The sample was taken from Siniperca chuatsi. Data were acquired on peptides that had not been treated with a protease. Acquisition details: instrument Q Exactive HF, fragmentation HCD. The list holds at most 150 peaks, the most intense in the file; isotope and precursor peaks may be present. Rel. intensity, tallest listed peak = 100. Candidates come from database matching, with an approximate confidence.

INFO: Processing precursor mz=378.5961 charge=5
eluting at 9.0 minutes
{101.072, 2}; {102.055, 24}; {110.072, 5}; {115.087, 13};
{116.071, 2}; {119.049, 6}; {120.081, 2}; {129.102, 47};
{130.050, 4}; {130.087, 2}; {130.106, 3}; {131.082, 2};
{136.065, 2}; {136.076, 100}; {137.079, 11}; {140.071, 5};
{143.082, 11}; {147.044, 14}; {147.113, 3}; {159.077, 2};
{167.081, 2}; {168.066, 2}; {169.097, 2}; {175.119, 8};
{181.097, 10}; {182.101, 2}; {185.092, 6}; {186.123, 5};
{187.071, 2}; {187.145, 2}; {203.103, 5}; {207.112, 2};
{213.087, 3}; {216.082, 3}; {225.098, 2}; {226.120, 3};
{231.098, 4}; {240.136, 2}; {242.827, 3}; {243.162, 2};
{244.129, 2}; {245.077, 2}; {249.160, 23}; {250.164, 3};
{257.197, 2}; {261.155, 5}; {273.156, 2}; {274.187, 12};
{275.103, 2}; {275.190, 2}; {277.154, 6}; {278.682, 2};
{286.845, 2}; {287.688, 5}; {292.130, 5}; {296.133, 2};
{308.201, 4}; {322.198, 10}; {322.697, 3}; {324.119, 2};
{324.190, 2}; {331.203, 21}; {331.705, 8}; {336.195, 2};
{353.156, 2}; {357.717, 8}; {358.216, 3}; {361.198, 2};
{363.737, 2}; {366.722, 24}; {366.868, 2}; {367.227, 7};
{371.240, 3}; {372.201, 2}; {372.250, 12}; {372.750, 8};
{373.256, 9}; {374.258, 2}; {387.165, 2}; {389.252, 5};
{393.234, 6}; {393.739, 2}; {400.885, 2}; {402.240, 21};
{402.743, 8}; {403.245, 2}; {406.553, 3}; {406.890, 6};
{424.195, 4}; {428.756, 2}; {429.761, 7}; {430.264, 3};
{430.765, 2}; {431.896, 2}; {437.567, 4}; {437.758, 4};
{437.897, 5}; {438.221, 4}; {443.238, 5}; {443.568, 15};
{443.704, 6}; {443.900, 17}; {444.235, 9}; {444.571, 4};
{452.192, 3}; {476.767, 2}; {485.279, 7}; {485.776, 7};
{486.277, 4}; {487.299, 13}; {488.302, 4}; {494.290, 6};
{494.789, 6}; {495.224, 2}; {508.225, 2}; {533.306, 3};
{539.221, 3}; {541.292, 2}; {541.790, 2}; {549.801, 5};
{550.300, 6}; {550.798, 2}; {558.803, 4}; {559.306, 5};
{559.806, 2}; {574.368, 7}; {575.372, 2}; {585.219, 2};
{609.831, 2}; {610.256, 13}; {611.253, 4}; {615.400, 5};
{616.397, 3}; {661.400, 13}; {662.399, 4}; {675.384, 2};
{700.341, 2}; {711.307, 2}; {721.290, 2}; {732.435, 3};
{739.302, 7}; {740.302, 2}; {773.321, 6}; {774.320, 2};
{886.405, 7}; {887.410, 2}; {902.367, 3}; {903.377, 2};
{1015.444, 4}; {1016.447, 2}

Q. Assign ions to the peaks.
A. {"147.113": "y1+", "261.155": "y3+", "131.082": "y3++", "389.252": "y4+", "574.368": "y6+", "287.688": "y6++", "661.400": "y7+", "331.203": "y7++", "732.435": "y8+", "366.722": "y8++", "402.240": "y9++", "437.758": "y10++", "277.154": "b2+", "700.341": "b7+", "886.405": "b9+", "443.704": "b9++", "1015.444": "b10+", "508.225": "b10++", "129.102": "y1-H2O+", "130.087": "y1-NH3+", "186.123": "y2-H2O+", "244.129": "y3-NH3+", "371.240": "y4-H2O+", "322.198": "y7-H2O++", "357.717": "y8-H2O++", "393.234": "y9-H2O++", "428.756": "y10-H2O++", "249.160": "a2+", "115.087": "internal AA-CO", "143.082": "internal AA", "159.077": "internal AS", "187.071": "internal AD", "225.098": "internal SH", "245.077": "internal DE", "257.197": "internal KK", "273.156": "internal SGK", "296.133": "internal ASH", "353.156": "internal ASHG", "102.055": "Imm-E", "110.072": "Imm-H", "136.076": "Imm-Y", "130.106": "y1-H2O+ isotope", "137.079": "Imm-Y isotope", "250.164": "a2+ isotope", "322.697": "y7-H2O++ isotope", "331.705": "y7++ isotope", "358.216": "y8-H2O++ isotope", "367.227": "y8++ isotope", "393.739": "y9-H2O++ isotope", "402.743": "y9++ isotope", "403.245": "y9++ 2nd isotope", "575.372": "y6+ isotope", "662.399": "y7+ isotope", "887.410": "b9+ isotope", "1016.447": "b10+ isotope"}

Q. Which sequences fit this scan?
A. LYASHGAADEAAASGKKGGK, very high

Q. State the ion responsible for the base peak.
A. The ion observed at m/z 136.076 is Imm-Y. It represents the immonium ion of tyrosine.

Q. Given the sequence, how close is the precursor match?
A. The calculated m/z is 378.5961, so the error is +0.1 ppm.